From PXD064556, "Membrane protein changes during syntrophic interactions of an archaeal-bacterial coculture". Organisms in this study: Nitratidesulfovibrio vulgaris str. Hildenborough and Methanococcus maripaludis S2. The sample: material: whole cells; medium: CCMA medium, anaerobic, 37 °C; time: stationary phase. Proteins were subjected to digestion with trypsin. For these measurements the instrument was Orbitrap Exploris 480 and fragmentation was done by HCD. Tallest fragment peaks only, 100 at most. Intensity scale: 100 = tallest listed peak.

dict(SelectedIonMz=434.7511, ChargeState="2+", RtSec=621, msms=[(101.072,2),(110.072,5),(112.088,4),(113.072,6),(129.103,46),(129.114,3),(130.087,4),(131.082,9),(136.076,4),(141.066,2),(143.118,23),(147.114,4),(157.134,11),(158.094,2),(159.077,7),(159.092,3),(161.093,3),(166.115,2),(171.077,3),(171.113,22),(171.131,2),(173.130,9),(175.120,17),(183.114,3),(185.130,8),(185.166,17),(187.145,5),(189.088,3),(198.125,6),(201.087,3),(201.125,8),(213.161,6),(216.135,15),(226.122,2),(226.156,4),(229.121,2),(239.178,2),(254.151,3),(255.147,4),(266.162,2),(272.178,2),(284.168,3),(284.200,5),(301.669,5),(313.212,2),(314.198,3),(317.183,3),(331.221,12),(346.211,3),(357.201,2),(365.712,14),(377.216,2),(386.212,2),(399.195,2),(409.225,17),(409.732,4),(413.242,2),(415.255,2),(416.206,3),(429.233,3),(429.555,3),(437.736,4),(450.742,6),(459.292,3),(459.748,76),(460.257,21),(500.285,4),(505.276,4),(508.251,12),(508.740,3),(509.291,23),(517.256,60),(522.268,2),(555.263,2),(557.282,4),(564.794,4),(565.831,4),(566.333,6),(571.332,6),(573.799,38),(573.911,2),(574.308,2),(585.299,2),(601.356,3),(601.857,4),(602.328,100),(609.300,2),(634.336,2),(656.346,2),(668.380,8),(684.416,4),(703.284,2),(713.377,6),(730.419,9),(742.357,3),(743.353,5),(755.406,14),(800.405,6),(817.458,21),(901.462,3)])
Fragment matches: y1 +K at 147.114; y2 +H at 284.168; y6 at 668.380; y7 +S at 755.406; b2 +LS at 201.125; y1-H2O at 129.103; y1-NH3 at 130.087; y2-H2O at 266.162; b2-H2O at 183.114; a2 at 173.130; immonium H at 110.072
Ranking:
1) LSGDLVHK	0.90
Molecular formula: C38H65N11O12; Calculated mass: 867.4814 Da; Error: +7.2 ppm; Matched intensity: 12%; Backbone bonds with an ion: 4 of 7; Protein match: Radical SAM domain protein (DVU_1432, Q72C52); Organism: Nitratidesulfovibrio vulgaris; Precursor neutral mass: 867.488 Da; Order not shown by the fragments: G3-V6
Probable second peptide in the scan: VAIVTSKPQTTR (3+, m/z 434.26): b2 at 171.113; y1 at 175.120; b3 at 284.200; y3 at 377.216; y4 at 505.276; y5 at 602.328; y7 at 817.458